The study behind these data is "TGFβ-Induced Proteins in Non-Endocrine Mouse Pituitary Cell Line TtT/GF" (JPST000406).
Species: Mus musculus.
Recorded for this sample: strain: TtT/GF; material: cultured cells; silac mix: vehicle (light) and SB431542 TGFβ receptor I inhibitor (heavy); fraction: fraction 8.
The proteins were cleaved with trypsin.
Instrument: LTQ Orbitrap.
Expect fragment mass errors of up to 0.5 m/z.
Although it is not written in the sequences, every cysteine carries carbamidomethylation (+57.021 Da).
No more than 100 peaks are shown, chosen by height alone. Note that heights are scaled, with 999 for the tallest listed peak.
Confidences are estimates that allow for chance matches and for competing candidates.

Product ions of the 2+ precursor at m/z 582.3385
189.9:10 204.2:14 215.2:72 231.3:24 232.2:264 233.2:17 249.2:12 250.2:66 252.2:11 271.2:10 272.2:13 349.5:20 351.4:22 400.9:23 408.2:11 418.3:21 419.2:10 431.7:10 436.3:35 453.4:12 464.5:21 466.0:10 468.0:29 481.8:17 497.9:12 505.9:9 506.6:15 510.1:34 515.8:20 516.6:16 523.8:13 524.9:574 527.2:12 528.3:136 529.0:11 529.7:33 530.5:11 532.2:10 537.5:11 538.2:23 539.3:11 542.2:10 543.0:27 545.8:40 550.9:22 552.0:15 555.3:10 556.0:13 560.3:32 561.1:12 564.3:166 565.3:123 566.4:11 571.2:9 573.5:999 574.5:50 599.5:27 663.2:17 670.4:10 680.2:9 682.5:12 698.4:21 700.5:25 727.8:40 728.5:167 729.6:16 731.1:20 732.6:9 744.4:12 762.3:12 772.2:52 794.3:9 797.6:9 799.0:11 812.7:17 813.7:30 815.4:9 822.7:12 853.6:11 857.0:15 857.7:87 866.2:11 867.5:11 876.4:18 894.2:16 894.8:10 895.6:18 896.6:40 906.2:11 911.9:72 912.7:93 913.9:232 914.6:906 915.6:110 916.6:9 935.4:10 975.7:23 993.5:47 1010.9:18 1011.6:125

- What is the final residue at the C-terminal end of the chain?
  Lysine, symbol K.

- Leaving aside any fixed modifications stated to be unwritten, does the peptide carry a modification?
  Yes. To report: a heavy SILAC label on K2 and a heavy SILAC label on K10.

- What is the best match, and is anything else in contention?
  DK[+6.0201]GEYTLVVK[+6.0201]
Certainty: 0.99

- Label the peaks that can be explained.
  351.4	y3 +VVK[+6.0201]
464.5	y4 +L
728.5	y6 +YT
857.7	y7 +E
914.6	y8 +G
524.9	y9++ +K[+6.0201]
250.2	b2 +DK[+6.0201]
436.3	b4 +GE
599.5	b5 +Y
700.5	b6 +T
912.7	b8 +LV
1011.6	b9 +V
896.6	y8-H2O
232.2	b2-H2O
418.3	b4-H2O
993.5	b9-H2O
573.5	p-H2O++
729.6	y6 isotope
915.6	y8 isotope

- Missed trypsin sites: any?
  Missed cleavages: none.

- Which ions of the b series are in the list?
  b2, b4, b5, b6, b8 and b9.